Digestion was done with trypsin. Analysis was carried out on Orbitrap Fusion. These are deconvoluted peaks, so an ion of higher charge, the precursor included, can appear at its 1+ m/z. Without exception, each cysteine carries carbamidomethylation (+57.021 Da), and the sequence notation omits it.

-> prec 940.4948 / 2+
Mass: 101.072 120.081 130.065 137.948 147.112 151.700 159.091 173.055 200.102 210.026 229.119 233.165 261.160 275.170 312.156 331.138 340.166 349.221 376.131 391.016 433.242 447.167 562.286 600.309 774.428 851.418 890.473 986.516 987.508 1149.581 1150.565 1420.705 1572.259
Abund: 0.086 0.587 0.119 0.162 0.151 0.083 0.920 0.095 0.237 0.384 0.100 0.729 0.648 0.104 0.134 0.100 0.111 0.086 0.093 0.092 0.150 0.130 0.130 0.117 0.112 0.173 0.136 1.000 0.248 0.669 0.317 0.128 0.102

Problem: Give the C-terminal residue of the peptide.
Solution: K = lysine.

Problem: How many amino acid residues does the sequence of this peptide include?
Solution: The peptide is 18 residues long.

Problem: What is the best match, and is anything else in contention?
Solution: FLAQGTIYPDVIESAGAK
ID confidence: firm

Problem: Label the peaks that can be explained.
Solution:
m/z 147.112: y1
m/z 275.170: y3
m/z 433.242: y5
m/z 562.286: y6
m/z 774.428: y8
m/z 986.516: y10
m/z 1149.581: y11
m/z 1420.705: y14
m/z 261.160: b2
m/z 600.309: b6-H2O
m/z 233.165: a2
m/z 200.102: int(AQ)
m/z 312.156: int(PDV)
m/z 101.072: immonium Q
m/z 120.081: immonium F

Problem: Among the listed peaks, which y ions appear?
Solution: y1, y3, y5, y6, y8, y10, y11 and y14.

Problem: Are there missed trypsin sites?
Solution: It has none.